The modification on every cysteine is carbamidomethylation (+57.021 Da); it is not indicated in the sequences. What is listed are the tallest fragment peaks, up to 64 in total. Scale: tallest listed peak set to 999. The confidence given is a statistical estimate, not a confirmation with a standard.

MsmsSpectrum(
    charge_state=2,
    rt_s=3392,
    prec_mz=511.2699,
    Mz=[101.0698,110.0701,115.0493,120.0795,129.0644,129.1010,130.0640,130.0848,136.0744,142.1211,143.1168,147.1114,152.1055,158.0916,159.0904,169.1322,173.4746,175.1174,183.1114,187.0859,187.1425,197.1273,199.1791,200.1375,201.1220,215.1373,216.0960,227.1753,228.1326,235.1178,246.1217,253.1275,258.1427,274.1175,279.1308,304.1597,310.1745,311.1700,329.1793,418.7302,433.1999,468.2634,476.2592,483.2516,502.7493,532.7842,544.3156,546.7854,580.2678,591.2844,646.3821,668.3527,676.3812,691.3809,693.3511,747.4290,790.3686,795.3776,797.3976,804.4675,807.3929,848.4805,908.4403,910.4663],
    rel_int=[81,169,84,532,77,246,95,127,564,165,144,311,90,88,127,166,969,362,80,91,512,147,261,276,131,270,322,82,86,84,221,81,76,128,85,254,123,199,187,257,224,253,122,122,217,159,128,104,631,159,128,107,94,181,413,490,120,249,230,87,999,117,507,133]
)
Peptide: LTNLFEER, probability 99%
PTMs: none
Chemical formula: C45H72N12O15
Calculated monoisotopic mass: 1020.5240 Da
Intensity explained: 40%
Neutral mass: 1020.525 Da
Order taken from the database: none
Assignments:
120.0795 imm. F
158.0916 y1-NH3+
175.1174 y1+
187.1425 a2+
197.1273 b2-H2O+
215.1373 b2+
304.1597 y2+
311.1700 b3-H2O+
329.1793 b3+
433.1999 y3+
502.7493 p-NH3++
580.2678 y4+
693.3511 y5+
790.3686 y6-NH3+
807.3929 y6+
908.4403 y7+

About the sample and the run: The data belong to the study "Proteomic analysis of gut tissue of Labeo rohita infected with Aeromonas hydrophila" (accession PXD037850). The sample under study is from Labeo rohita. Experimental condition: material: intestine tissue; treatment: vehicle (PBS injection); time: 48 hours post infection. Digestion was done with trypsin. MS instrument: Orbitrap Fusion | fragmentation: HCD.